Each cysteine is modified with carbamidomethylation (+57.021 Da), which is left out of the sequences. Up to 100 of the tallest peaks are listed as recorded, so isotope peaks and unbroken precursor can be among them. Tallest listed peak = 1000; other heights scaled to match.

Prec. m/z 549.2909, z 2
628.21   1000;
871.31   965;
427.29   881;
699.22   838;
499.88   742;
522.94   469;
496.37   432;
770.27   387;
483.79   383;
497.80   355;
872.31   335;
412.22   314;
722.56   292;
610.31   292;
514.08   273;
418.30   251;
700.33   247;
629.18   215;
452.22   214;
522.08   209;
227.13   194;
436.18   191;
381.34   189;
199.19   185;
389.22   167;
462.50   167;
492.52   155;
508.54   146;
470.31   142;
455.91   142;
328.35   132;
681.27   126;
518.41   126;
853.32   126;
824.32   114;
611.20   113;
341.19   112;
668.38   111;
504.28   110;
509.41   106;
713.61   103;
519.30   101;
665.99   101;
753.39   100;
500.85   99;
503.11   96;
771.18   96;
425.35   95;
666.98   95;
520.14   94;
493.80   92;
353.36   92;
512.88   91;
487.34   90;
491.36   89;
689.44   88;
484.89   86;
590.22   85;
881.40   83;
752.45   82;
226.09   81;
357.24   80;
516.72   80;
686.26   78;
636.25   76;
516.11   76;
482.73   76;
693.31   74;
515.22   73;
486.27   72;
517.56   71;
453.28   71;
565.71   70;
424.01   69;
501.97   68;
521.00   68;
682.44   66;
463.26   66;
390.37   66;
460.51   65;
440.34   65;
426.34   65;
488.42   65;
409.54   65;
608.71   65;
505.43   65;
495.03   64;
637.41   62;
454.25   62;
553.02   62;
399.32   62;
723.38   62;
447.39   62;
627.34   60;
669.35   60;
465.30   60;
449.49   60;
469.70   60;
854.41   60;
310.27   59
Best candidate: ILTAATDACR(+6)
ID confidence: confident
Elemental formula: C38[13C]6H78N14O16S
Mass error: +2.8 ppm
Intensity explained: 38%
Cleavages seen: 6 of 9
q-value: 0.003
Species: Homo sapiens
Precursor neutral mass: 1096.567 Da
Order taken from the database: T6-D7, C9-R10
Ion assignments:
- a2+, 199.19
- b2+, 227.13
- b3-H2O+, 310.27
- y2+, 341.19
- b4+, 399.32
- y3+, 412.22
- y8++, 436.18
- b5-H2O+, 452.22
- b5-H2O+ isotope, 453.28
- b5+, 470.31
- y5+, 628.21
- y5+ isotope, 629.18
- b7-H2O+, 668.38
- b7-H2O+ isotope, 669.35
- y6-H2O+, 681.27
- y6-H2O+ isotope, 682.44
- b7+, 686.26
- y6+, 699.22
- y6+ isotope, 700.33
- y7+, 770.27
- y7+ isotope, 771.18
- y8-H2O+, 853.32
- y8+, 871.31
- y8+ isotope, 872.31

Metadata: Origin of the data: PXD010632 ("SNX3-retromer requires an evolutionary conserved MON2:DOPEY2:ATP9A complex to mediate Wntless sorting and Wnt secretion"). In terms of species, the sample is from Homo sapiens. Sample details: strain: RPE-1; material: cell lysate; extract: GFP nanotrap immunoprecipitation; silac channels: GFP (light), GFP-SNX3 (medium), GFP-SNX12 (heavy). Proteins were proteolysed with trypsin. Recorded with CID fragmentation (instrument: LTQ Orbitrap Velos). Fragment masses are of low resolution, good to about 0.5 m/z.